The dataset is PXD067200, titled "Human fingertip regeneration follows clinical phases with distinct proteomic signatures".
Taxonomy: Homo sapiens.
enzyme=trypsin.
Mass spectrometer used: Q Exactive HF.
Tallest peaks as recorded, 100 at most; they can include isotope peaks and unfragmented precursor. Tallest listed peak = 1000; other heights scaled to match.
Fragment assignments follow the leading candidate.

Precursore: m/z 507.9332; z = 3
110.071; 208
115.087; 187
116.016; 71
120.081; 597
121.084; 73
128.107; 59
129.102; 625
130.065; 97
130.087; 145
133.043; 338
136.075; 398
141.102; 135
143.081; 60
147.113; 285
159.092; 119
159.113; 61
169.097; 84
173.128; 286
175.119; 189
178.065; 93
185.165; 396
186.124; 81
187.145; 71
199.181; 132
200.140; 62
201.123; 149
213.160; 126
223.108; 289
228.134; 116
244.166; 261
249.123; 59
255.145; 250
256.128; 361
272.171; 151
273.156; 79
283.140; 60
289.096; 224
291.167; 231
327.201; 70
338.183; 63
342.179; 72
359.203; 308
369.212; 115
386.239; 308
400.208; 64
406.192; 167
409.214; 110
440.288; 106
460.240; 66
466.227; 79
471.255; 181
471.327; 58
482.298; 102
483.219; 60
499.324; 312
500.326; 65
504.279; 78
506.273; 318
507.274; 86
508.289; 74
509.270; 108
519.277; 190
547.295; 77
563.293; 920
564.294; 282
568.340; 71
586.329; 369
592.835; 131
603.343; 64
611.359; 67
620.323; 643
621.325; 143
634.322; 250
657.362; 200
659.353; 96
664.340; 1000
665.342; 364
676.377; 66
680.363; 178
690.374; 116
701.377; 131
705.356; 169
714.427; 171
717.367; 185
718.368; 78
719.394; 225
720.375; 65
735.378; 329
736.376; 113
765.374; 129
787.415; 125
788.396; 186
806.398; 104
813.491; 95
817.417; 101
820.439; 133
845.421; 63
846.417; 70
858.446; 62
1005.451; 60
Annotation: y1 = 175.119, y2 = 272.171, y3 = 359.203, y4 = 506.273, y5 = 563.293, y6 = 664.340, y7 = 735.378, b2 = 273.156, b3 = 386.239, b4 = 499.324, b5 = 659.353, b6 = 787.415, b7 = 858.446, y3-NH3 = 342.179, y7-H2O = 717.367, y8-H2O = 845.421, y8-NH3 = 846.417, y9-H2O = 1005.451, y12-H2O++ = 680.363, b2-H2O = 255.145, b2-NH3 = 256.128, b3-NH3 = 369.212, b4-NH3 = 482.298, a4 = 471.327, imm F = 120.081, imm C(cam) = 133.043, imm F M+1 = 121.084, b4 M+1 = 500.326, y4 M+1 = 507.274, y5 M+1 = 564.294, y6 M+1 = 665.342, y7-H2O M+1 = 718.368, y7 M+1 = 736.376
Shortlist:
* (+57.02)-SKLIC(+57.02)QATGFSPR (0.40)
* SK(+57.02)LIC(+57.02)QATGFSPR (0.30)
The peaks do not settle the modification site.
Neutral mass: 1520.778 Da